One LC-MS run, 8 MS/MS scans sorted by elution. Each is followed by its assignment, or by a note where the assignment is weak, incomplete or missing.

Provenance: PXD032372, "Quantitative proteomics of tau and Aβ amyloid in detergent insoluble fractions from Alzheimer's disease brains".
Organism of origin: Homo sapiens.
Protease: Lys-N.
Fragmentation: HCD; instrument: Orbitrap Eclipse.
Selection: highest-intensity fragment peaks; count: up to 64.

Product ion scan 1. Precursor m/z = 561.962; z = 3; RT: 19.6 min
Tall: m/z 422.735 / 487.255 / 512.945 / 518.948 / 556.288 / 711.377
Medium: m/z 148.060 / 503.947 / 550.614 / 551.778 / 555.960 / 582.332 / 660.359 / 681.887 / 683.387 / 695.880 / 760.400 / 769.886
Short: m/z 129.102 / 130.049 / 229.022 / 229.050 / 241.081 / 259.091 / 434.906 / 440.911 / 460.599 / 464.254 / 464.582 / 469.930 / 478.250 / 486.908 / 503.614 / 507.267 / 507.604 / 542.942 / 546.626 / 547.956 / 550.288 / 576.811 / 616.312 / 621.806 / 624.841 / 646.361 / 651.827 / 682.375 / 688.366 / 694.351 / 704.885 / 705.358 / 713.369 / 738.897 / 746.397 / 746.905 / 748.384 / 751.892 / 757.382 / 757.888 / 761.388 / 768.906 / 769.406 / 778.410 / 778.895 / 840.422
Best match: KPRAEEERRIAAEE - 0.99
Formula: C69H118N24O25
Annotation: y1 at 148.060 | y6 at 688.366 | y7 2+ at 422.735 | y8 2+ at 487.255 | y9 2+ at 551.778 | y10 2+ at 616.312 | y11 2+ at 651.827 | y13 2+ at 778.410 | b5 at 582.332 | b6 at 711.377 | b7 at 840.422 | b9 2+ at 576.811 | b13 2+ at 768.906 | y1-H2O at 130.049 | y2-H2O at 259.091 | y8-H2O 2+ at 478.250 | y13-NH3 2+ at 769.886 | b6-NH3 at 694.351 | b10-NH3 2+ at 624.841 | b11-NH3 2+ at 660.359 | b12-NH3 2+ at 695.880 | b13-NH3 2+ at 760.400 | a6 at 683.387 | precursor-H2O 3+ at 555.960 | precursor-NH3 3+ at 556.288 | b13 2+ M+1 at 769.406

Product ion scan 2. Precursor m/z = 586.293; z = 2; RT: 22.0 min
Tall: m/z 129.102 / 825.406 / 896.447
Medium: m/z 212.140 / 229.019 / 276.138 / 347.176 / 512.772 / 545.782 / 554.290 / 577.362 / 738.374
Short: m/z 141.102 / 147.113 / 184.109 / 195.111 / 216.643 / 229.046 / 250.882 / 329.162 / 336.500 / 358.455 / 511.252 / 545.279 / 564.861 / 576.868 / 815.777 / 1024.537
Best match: M(+15.99)KASGTLREY - 0.90
Formula: C49H82N14O17S
Annotation: y6 at 738.374 | y7 at 825.406 | y8 at 896.447 | y9 at 1024.537 | y9 2+ at 512.772 | b2 at 276.138 | b3 at 347.176 | b2-CH4SO at 212.140 | b3-H2O at 329.162 | precursor-CH4SO 2+ at 554.290

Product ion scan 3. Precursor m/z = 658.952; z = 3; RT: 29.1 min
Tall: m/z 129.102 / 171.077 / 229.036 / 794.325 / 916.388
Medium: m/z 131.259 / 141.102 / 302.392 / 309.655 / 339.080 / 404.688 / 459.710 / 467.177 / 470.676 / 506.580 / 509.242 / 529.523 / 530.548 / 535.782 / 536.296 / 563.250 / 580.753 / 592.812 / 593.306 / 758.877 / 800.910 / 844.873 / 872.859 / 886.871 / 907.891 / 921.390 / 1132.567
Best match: KERC(+57.02)SEQVQDFTKC(+57.02)C(+57.02) - 0.90
Formula: C78H127N25O29S3
Annotation: y2 at 339.080 | y3 at 467.177 | b7 2+ at 459.710 | b8 2+ at 509.242

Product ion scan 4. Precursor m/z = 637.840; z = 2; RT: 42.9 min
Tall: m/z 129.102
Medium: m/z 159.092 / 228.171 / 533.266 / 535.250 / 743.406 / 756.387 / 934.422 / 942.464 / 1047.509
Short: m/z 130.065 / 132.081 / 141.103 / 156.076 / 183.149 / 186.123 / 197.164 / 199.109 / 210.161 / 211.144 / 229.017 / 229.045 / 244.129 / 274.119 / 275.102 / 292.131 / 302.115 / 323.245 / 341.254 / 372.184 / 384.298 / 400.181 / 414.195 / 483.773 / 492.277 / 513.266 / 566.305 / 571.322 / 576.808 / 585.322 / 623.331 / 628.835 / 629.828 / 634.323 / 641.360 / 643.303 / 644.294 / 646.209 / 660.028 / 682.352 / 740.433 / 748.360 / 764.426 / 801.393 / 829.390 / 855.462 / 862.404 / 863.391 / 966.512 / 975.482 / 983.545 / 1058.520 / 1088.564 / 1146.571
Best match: KVIADNVKDWS - 0.99
Formula: C57H91N15O18
Annotation: y2 at 292.131 | y4 at 535.250 | y5 at 634.323 | y6 at 748.360 | y7 at 863.391 | y8 at 934.422 | y9 at 1047.509 | y10 at 1146.571 | b2 at 228.171 | b3 at 341.254 | b6 at 641.360 | b7 at 740.433 | b9 at 983.545 | b9 2+ at 492.277 | b10 2+ at 585.322 | y2-H2O at 274.119 | b2-H2O at 210.161 | b2-NH3 at 211.144 | b3-H2O at 323.245 | b9-NH3 at 966.512 | b9-NH3 2+ at 483.773 | b10-NH3 2+ at 576.808 | precursor-H2O 2+ at 628.835 | internal ADNV at 400.181 | internal IADN at 414.195 | Imm-W at 159.092

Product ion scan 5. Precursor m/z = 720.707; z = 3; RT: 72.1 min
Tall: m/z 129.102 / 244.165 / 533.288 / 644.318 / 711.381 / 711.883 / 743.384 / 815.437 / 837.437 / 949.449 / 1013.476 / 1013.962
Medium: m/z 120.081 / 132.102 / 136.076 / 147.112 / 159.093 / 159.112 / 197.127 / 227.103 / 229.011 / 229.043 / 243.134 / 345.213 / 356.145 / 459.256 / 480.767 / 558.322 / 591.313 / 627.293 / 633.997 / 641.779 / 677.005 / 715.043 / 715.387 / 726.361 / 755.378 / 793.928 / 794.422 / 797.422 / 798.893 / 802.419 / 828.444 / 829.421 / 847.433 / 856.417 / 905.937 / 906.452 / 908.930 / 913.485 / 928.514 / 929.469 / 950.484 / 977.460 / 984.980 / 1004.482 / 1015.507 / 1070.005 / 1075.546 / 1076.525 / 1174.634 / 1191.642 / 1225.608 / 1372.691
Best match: KDRFSVNLDVKHFSPEEL - 0.90
Formula: C97H150N26O30
Annotation: y1 at 132.102 | b7 at 847.433 | b8 2+ at 480.767 | b9 at 1075.546 | b10 at 1174.634 | b13 2+ at 793.928 | b14 2+ at 837.437 | b16 2+ at 950.484 | y2-H2O at 243.134 | y13-NH3 2+ at 755.378 | y14-NH3 2+ at 798.893 | b2-NH3 at 227.103 | b6-H2O at 715.387 | b7-H2O at 829.421 | b12-H2O 2+ at 711.381 | b12-NH3 2+ at 711.883 | b14-H2O 2+ at 828.444 | precursor-NH3 3+ at 715.043 | internal PEE at 356.145 | Imm-F at 120.081

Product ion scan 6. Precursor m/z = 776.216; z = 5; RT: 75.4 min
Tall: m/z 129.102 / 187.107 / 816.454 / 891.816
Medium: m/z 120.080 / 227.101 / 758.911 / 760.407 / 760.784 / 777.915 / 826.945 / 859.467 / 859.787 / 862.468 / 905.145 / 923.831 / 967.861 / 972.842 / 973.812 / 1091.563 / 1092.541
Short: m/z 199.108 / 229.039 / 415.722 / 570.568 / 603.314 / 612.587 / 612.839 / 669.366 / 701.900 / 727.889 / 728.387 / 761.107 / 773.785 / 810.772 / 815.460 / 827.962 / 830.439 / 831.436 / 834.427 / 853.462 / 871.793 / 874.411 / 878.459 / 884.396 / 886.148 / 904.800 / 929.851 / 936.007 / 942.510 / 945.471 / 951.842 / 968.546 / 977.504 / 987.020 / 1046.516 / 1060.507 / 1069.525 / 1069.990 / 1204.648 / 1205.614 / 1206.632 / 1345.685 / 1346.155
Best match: KSQSLTNAFNLPEPAPPRPSLSQDEVKAETIRSLR - 0.60
Annotation: y14 2+ at 816.454 | y20 3+ at 760.407 | y23 3+ at 859.467 | y24 3+ at 891.816 | b8 at 830.439 | b8 2+ at 415.722 | b9 at 977.504 | b10 at 1091.563 | b11 at 1204.648 | b2-NH3 at 199.108 | Imm-F at 120.080 | b8 M+1 at 831.436

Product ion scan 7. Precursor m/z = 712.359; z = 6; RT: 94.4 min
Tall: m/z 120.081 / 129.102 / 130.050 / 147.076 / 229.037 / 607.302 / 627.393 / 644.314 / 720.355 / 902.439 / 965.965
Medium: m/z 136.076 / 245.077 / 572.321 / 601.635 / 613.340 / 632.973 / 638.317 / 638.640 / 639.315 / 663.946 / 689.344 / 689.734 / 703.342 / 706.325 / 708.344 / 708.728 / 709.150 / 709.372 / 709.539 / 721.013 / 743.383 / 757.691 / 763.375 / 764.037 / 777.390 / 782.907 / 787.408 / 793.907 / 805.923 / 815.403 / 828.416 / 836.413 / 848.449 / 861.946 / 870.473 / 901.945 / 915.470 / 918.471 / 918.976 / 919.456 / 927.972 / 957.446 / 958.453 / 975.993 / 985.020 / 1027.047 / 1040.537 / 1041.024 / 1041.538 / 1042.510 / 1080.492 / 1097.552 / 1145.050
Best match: KAC(+57.02)VIHGTDLKDFTSEQIDEILQNHTEIVFARTSPQQ - 0.90
Formula: C185H294N52O62S
Annotation: y1 at 147.076 | y7 at 787.408 | b5 at 572.321 | b6 at 709.372 | b13 2+ at 743.383 | b14 2+ at 793.907 | b16 2+ at 901.945 | b16 3+ at 601.635 | b17 2+ at 965.965 | b17 3+ at 644.314 | b19 3+ at 720.355 | b20 3+ at 763.375 | b24 3+ at 919.456 | y1-NH3 at 130.050 | b15-H2O 2+ at 828.416 | b17-NH3 2+ at 957.446 | Imm-F at 120.081 | b16 2+ M+1 at 902.439

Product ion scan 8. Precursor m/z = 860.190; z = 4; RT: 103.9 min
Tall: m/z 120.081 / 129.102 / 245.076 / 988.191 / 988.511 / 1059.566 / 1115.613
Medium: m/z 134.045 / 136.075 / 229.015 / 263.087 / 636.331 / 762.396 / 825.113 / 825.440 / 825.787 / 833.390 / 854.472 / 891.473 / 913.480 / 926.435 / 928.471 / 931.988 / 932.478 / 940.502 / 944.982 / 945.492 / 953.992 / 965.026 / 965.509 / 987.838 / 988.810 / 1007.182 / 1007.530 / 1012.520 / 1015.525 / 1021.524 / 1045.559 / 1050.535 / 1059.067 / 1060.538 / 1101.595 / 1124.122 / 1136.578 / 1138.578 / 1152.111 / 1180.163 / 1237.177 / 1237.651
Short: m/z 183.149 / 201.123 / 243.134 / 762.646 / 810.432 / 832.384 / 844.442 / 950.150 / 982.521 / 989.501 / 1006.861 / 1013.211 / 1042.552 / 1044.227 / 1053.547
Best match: KERISEQTYQLSRWTPIIKDIMEDTIED - 0.90
Formula: C150H241N39O51S
Annotation: y1 at 134.045 | y2 at 263.087 | b13 2+ at 810.432 | b15 2+ at 953.992 | b15 3+ at 636.331 | b17 2+ at 1059.067 | b18 2+ at 1115.613 | b20 2+ at 1237.177 | b20 3+ at 825.113 | b24 3+ at 987.838 | b25 3+ at 1021.524 | y2-H2O at 245.076 | b15-H2O 2+ at 944.982 | b15-NH3 2+ at 945.492 | b17-NH3 2+ at 1050.535 | Imm-Y at 136.075 | b20 3+ M+1 at 825.440 | b17 2+ M+1 at 1059.566